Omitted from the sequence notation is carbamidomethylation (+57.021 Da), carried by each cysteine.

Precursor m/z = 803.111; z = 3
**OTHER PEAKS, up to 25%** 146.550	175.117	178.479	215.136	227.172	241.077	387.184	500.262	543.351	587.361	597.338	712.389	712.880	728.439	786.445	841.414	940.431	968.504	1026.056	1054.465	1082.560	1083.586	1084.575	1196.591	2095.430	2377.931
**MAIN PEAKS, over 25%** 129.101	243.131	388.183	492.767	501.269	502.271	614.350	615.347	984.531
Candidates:
  LENPALRECLKVPTNEGVLVR [90%]
Intensity explained: 39%; Bond coverage: 8 of 20; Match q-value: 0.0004
Identified fragments:
175.117 → y1
215.136 → a2
243.131 → b2
492.767 → y9(2+)
543.351 → y5
597.338 → y11-H2O(2+)
712.389 → b12(2+)
786.445 → y7
984.531 → y9
1026.056 → y18(2+)
1083.586 → y10
1196.591 → b10

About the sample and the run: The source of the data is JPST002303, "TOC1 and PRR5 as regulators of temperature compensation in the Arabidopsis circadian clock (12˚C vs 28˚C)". The biological source of the sample is Arabidopsis thaliana. Protease used: trypsin. Fragmentation by HCD; spectra measured on Orbitrap Exploris 480.